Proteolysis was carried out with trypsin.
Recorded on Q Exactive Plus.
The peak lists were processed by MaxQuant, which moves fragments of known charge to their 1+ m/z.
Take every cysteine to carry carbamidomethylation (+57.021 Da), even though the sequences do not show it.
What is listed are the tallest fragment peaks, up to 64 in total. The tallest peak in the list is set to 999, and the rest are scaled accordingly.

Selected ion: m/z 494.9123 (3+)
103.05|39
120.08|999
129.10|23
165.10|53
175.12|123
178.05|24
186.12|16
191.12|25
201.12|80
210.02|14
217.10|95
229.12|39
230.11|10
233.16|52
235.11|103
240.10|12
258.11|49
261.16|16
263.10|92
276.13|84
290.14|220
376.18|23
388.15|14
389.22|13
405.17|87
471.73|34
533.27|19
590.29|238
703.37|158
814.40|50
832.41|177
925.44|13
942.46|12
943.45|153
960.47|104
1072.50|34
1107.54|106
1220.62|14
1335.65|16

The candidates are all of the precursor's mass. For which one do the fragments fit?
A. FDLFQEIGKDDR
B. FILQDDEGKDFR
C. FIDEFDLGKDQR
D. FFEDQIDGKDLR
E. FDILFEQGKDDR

FDLFQEIGKDDR, candidate A.

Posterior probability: 0.99
Explained peaks: 120.08 (immonium F) | 175.12 (y1) | 186.12 (int GK) | 201.12 (int DL-CO) | 229.12 (int DL) | 230.11 (int QE-CO) | 233.16 (int LF-CO) | 235.11 (a2) | 240.10 (int QE-H2O) | 258.11 (int QE) | 261.16 (int LF) | 263.10 (b2) | 276.13 (int FQ) | 290.14 (y2) | 376.18 (b3) | 388.15 (y3-NH3) | 389.22 (int LFQ) | 405.17 (y3) | 471.73 (y8-H2O^2) | 533.27 (y4) | 590.29 (y5) | 703.37 (y6) | 814.40 (y7-H2O) | 832.41 (y7) | 942.46 (y8-H2O) | 943.45 (y8-NH3) | 960.47 (y8) | 1107.54 (y9) | 1220.62 (y10) | 1335.65 (y11)